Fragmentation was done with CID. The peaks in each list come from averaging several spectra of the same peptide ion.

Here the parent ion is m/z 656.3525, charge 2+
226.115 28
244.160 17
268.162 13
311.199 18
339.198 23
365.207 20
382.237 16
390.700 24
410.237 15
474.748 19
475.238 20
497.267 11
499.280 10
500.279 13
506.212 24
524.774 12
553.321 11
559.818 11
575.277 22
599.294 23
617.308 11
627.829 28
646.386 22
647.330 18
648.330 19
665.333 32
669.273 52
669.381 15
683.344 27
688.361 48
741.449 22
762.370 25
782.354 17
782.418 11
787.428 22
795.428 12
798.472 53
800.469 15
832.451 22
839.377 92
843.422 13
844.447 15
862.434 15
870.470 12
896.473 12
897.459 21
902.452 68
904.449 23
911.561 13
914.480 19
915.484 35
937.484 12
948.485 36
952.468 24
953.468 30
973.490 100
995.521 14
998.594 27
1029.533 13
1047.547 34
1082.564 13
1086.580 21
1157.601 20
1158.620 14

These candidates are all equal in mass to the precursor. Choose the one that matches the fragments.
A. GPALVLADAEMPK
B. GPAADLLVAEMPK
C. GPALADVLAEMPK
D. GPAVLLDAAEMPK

Answer: C (GPALADVLAEMPK). b and y ions matched to peaks: 9 for A, 8 for B, 13 for C and 7 for D.

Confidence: 99%
Assignments: 973.490 y9+; 902.452 y8+; 688.361 y6+; 226.115 b3+; 627.829 y12++; 339.198 b4+; 787.428 y7+; 575.277 y5+; 1086.580 y10+; 1157.601 y11+; 311.199 a4+; 647.330 p-H2O++; 244.160 y2+; 382.237 a5+; 410.237 b5+; 1158.620 y11+ iso1; 937.484 b10+